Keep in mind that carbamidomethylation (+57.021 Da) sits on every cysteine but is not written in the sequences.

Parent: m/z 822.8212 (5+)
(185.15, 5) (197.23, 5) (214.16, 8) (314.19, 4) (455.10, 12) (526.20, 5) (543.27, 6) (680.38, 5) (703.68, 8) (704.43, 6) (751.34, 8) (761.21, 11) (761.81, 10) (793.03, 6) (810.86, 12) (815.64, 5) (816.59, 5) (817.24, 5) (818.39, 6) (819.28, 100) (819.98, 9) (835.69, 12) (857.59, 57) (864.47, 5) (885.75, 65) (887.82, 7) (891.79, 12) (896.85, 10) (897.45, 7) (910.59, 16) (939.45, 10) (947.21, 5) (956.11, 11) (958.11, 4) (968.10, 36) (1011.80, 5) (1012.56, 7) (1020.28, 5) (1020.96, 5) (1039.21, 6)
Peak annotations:
| m/z | ion |
|---|---|
| 543.27 | y(4) |
| 680.38 | y(5) |
| 751.34 | y(6) |
| 864.47 | y(7) |
| 910.59 | y(23)^3+ |
| 526.20 | y(4)-NH3 |
| 455.10 | b(4)-NH3 |
| 214.16 | a(2) |
| 896.85 | b(17)^2+ or y(15)^2+ |
| 819.28 | precursor-H2O^5+ |
Rank 1: QIDDVLSVASVRPAVLQVECHPYLAQNELIAHCHAR at M+1 [possible, 45%]; QIDDVLSVASVRPAVLQVECHPYLAQN(deam)ELIAHCHAR [unlikely, 10%]
Precursor neutral mass: 4109.070 Da (M+1 peak)

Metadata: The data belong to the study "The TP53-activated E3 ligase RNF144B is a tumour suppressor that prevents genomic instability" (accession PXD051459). The analysed material came from Mus musculus. Proteins were proteolysed with trypsin. The spectra come from Orbitrap Eclipse, and fragmentation was by HCD. Low-resolution MS/MS; allow 0.5 m/z on fragment masses.